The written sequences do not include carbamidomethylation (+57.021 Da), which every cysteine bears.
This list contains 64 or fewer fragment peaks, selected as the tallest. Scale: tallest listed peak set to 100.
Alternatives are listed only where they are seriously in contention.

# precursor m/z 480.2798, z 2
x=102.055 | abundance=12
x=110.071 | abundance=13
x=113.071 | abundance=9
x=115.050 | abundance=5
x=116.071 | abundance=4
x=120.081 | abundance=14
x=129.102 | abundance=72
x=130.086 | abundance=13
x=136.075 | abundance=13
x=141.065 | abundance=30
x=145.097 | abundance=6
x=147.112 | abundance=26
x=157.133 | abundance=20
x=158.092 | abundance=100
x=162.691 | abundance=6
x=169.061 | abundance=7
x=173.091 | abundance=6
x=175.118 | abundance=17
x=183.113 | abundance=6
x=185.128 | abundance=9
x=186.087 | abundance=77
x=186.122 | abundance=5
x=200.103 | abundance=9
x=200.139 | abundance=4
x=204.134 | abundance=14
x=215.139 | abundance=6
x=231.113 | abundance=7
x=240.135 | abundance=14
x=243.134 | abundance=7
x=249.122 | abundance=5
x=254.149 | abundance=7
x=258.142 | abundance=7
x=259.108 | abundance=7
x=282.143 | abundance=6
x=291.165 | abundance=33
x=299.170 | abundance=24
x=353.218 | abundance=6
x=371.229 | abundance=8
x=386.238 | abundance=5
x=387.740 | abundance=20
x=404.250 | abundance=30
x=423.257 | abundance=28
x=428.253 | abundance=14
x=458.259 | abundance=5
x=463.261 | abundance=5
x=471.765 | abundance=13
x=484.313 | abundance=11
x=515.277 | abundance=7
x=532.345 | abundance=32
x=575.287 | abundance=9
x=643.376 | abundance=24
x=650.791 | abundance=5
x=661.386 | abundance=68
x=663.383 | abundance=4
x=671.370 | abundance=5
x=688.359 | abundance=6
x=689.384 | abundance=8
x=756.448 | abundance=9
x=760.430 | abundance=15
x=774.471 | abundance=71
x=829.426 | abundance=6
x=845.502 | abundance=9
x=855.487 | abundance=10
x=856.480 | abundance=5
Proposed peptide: NAIEKLSGK
How sure: 99%
Modified residues: none
Chemical formula: C41H74N12O14
Calculated monoisotopic mass: 958.5447 Da
Precursor mass error: +0.3 ppm
Intensity explained: 74%
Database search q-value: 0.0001
Observed mass: 958.545 Da
Fragment annotation: imm(E) at 102.055, y1-H2O at 129.102, y1-NH3 at 130.086, y1 at 147.112, int AI-CO at 157.133, a2 at 158.092, b2-NH3 at 169.061, int AI at 185.128, b2 at 186.087, y2-H2O at 186.122, y2 at 204.134, int IE-CO at 215.139, int EK-H2O at 240.135, int IE at 243.134, int EK at 258.142, b3-NH3 at 282.143, y3 at 291.165, b3 at 299.170, int IEK-H2O at 353.218, int IEK at 371.229, y4-H2O at 386.238, y7(2+) at 387.740, y4 at 404.250, y8(2+) at 423.257, int EKLS at 458.259, parent-NH3(2+) at 471.765, int IEKL at 484.313, y5 at 532.345, y6-H2O at 643.376, y6 at 661.386, y7 at 774.471, y8 at 845.502

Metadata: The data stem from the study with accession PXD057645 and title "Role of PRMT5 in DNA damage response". The sample is from Homo sapiens. Protein cleavage by trypsin. The mass spectrometer used was Orbitrap Exploris 240, with HCD as the fragmentation method.